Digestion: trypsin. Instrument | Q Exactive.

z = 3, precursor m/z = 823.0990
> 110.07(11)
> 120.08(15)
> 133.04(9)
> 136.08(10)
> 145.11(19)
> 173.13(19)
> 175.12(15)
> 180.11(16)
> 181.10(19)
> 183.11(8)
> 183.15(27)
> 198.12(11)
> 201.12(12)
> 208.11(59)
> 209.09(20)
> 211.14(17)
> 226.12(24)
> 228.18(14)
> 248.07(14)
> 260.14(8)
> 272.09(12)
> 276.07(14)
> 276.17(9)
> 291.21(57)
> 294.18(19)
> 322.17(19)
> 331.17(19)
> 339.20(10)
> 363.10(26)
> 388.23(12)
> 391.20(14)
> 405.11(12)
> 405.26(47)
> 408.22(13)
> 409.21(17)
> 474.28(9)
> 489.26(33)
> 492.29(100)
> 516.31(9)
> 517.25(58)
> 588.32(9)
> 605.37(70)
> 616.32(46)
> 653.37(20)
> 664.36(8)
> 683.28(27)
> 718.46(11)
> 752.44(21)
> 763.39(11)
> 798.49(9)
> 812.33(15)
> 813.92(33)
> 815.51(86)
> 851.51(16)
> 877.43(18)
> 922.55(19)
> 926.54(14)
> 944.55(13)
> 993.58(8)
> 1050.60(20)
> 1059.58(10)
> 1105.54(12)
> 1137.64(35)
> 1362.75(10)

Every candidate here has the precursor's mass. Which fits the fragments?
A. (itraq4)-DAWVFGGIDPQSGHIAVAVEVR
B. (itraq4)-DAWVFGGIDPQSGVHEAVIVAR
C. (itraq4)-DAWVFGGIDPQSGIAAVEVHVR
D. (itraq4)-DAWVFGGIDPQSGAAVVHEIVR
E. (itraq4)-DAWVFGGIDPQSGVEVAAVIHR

Final answer: D, (itraq4)-DAWVFGGIDPQSGAAVVHEIVR. Counting the matched b and y ions gives 12 for A, 12 for B, 12 for C, 17 for D and 12 for E.

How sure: 0.99
Ion assignments: 517.25 is b3; 616.32 is b4; 1137.64 is y11; 489.26 is a3; 752.44 is y6; 653.37 is y5; 1050.60 is y10; 331.17 is b2; 145.11 is intact tag; 922.55 is y8; 877.43 is b7; 851.51 is y7; 175.12 is y1; 120.08 is immonium F; 1105.54 is b9; 763.39 is b5; 110.07 is immonium H; 1362.75 is y13; 516.31 is y4; 588.32 is a4; 260.14 is b1; 993.58 is y9